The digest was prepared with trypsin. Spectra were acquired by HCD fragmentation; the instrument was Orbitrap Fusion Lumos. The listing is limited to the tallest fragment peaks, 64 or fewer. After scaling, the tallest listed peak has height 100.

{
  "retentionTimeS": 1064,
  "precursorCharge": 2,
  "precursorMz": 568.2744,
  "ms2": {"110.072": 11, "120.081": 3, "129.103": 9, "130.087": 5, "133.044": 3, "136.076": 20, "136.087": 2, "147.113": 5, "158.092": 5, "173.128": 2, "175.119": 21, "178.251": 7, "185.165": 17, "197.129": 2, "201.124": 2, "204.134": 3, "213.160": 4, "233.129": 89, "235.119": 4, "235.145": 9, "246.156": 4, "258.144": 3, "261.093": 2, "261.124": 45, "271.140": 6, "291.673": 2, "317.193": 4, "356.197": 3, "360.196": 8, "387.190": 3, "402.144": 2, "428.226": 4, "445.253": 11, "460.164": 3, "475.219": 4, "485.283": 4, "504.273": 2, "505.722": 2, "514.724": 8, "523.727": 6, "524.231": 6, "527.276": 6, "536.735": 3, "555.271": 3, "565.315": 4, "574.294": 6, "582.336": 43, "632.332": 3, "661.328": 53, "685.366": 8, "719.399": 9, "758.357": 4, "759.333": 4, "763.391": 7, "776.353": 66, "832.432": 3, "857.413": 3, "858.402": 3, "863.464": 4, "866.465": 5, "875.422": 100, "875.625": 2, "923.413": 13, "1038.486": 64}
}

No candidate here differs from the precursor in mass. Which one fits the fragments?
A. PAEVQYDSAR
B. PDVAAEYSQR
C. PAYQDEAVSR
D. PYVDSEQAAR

D fits best.

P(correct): 99%
Peak identities: y1 175.119; y2 246.156; y3 317.193; y4 445.253; y5 574.294; y6 661.328; y7 776.353; y8 875.422; y9 1038.486; b2 261.124; b3 360.196; b4 475.219; y1-NH3 158.092; y4-NH3 428.226; y7-NH3 759.333; y8-H2O 857.413; y8-NH3 858.402; a2 233.129; internal QAA 271.140; internal DSEQ 460.164; immonium Y 136.076